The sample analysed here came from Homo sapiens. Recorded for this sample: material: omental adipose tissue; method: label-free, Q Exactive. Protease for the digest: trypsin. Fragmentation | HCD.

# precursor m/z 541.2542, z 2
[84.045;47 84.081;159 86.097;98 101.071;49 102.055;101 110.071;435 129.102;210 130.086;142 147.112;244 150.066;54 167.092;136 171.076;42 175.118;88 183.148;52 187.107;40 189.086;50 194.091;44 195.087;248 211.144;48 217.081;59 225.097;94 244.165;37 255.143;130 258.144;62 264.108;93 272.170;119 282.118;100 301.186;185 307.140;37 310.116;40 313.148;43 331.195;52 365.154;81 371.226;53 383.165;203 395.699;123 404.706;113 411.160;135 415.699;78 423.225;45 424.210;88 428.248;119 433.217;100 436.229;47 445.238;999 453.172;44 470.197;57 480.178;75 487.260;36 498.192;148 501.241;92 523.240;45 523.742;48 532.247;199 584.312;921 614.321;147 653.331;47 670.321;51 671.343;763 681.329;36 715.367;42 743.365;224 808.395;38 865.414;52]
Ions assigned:
84.045	imm. Q-NH3
101.071	imm. Q
110.071	imm. H
167.092	int. GH-CO
175.118	y1+
189.086	a2+
195.087	int. GH
217.081	b2+
225.097	int. HS
255.143	y2-NH3+
264.108	int. GHS-H2O
272.170	y2+
282.118	int. GHS
310.116	int. N[+0.9840]GH
313.148	int. PSQ
383.165	a4+
395.699	y7-H2O++
404.706	y7++
411.160	b4+
424.210	y8-H2O++
433.217	y8++
470.197	a5+
480.178	b5-H2O+
487.260	y4+
498.192	b5+
532.247	p-H2O++
584.312	y5+
653.331	y6-H2O+
671.343	y6+
808.395	y7+
Best hit: TN[+0.9840]GHSPSQPR (prob. 0.99)
Monoisotopic mass: 1080.4948 Da | Mass error: -0.9 ppm | Protein: PALM2-AKAP2 fusion protein (PALM2AKAP2, Q9Y2D5) | Residues: 362-371 | Organism: Homo sapiens | Residues whose order the peaks leave open: T1-N2, S7-Q8